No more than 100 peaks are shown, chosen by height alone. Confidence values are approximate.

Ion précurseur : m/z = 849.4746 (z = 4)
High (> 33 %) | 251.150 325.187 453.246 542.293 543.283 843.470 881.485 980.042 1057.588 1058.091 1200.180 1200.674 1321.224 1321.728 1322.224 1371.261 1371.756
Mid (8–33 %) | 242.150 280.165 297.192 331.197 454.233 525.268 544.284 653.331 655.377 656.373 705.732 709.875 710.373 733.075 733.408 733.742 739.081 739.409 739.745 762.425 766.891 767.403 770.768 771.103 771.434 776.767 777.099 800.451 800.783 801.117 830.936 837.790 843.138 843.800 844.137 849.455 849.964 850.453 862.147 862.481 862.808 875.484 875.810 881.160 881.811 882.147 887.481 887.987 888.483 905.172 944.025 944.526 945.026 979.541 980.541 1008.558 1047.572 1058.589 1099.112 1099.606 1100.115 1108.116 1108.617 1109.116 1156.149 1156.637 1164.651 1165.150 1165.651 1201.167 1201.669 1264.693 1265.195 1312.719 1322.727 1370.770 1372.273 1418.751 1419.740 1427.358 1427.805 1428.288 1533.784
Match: HLQLAVRNDEELNKLLAGVTIAQGGVLPNIQA (prob. 99%)
Modifications: none
Molecular formula: C149H252N44O46
Calculated mass: 3393.8732 Da
Precursor mass error: -1.2 ppm
Bond coverage: 19 of 31
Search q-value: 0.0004
Measured neutral mass: 3393.869 Da
Residues whose order the peaks leave open: H1-L2, Q3-D9, G18-V19, P28-N29, I30-A32
Peak labels: y5 = 542.293; LPN internal = 325.187; b25++ M+1 = 1321.728; b26++ M+1 = 1371.261; PNIQ internal = 453.246; b25++ M+2 = 1322.224; b25++ = 1321.224; b2 = 251.150; b22++ M+1 = 1200.674; b19++ M+1 = 1058.091; b23+++ M+1 = 843.470; b17++ M+1 = 980.042; b19++ = 1057.588; b22++ = 1200.180; b26++ M+2 = 1371.756; b20++ M+1 = 1108.617; b17++ = 979.541; b26++ = 1370.770; b25+++ = 881.160; b16++ M+1 = 944.526; b20++ = 1108.116; b20+++ M+1 = 739.409; b21++ M+1 = 1165.150; b16++ = 944.025; b22++ M+2 = 1201.167; b15++ = 887.481; b23+++ M+2 = 843.800; b25++ M+3 = 1322.727; b23+++ = 843.138; b21++ = 1164.651; y6 = 655.377; b13++ = 766.891; b19++ M+2 = 1058.589; b20-NH3++ = 1099.606; b20++ M+2 = 1109.116; b20+++ = 739.081; b17++ M+2 = 980.541; b22+++ = 800.451; b21++ M+2 = 1165.651; b21-NH3++ = 1156.149; y5-NH3 = 525.268; b24+++ M+1 = 862.481; b12 = 1418.751; b14++ = 830.936; LQ internal = 242.150; b15++ M+1 = 887.987; b22+++ M+1 = 800.783; b16++ M+2 = 945.026; b20+++ M+2 = 739.745; y13-NH3 = 1264.693; b12++ = 709.875; b24+++ M+2 = 862.808; b20-H2O++ = 1099.112; b21+++ M+1 = 777.099; y3 = 331.197; b12++ M+1 = 710.373; b9 = 1047.572; b21+++ = 776.767; b22+++ M+2 = 801.117; b11++ = 653.331; b20-NH3++ M+1 = 1100.115; b23+++ M+3 = 844.137; b15++ M+2 = 888.483; b24+++ = 862.147; b25-NH3++ = 1312.719; b22++ M+3 = 1201.669

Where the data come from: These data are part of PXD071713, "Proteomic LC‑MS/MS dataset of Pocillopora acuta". Species of origin: Pocillopora acuta. Protein cleavage by trypsin. Fragmentation was carried out by HCD, with Q Exactive HF as the instrument.